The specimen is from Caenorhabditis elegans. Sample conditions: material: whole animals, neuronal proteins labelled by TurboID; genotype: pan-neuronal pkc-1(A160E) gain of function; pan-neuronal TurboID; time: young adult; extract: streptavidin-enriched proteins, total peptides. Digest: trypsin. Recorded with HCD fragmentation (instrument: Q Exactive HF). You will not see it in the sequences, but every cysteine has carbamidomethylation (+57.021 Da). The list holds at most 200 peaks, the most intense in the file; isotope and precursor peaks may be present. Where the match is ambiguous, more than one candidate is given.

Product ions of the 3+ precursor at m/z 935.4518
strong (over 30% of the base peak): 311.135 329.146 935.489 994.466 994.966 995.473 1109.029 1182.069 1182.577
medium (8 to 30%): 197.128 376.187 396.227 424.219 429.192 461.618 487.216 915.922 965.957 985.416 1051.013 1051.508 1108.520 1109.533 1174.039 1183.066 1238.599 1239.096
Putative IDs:
1. EAQLFDIGTLNLANRYPGEGTDCIH: 90%
Theoretical neutral mass: 2803.3235 Da | Precursor mass error: +3.6 ppm | Share of listed intensity explained: 86% | Source protein: TransThyretin-Related family domain (ttr-24, Q9XXR4) | Taxon: Caenorhabditis elegans | Neutral mass: 2803.334 Da
Peak assignments: 429.192 -> y3; 985.416 -> y9; 965.957 -> y17++; 994.466 -> y18++; 1051.013 -> y19++; 1108.520 -> y20++; 1182.069 -> y21++; 1238.599 -> y22++; 329.146 -> b3; 311.135 -> b3-H2O; 424.219 -> b4-H2O; 376.187 -> int(LFD); 994.966 -> y18++ M+1; 995.473 -> y18++ M+2; 1051.508 -> y19++ M+1; 1109.029 -> y20++ M+1; 1109.533 -> y20++ M+2; 1182.577 -> y21++ M+1; 1239.096 -> y22++ M+1